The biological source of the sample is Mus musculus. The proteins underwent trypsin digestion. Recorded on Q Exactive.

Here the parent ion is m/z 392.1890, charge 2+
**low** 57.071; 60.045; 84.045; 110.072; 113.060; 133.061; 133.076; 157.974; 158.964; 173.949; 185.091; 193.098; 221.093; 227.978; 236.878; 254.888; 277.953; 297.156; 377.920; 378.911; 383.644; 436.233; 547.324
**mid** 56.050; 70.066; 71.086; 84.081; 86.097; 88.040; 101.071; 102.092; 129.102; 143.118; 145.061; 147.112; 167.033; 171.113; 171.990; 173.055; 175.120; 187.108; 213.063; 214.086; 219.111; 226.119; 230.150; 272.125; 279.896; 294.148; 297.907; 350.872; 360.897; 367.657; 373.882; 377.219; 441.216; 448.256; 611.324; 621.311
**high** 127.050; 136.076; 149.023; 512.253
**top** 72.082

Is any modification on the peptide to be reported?
Yes (oxidation on M6).

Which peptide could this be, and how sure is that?
GDVAFM(+15.99)K (firm)

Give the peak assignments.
[(147.112, "y1+"), (294.148, "y2+"), (441.216, "y3+"), (512.253, "y4+"), (611.324, "y5+"), (173.055, "b2+"), (272.125, "b3+"), (129.102, "y1-H2O+"), (230.150, "y2-CH4SO+"), (377.219, "y3-CH4SO+"), (448.256, "y4-CH4SO+"), (547.324, "y5-CH4SO+"), (145.061, "a2+"), (72.082, "Imm-V"), (84.081, "Imm-K-NH3"), (88.040, "Imm-D")]

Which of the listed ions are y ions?
y1, y2, y3, y4 and y5.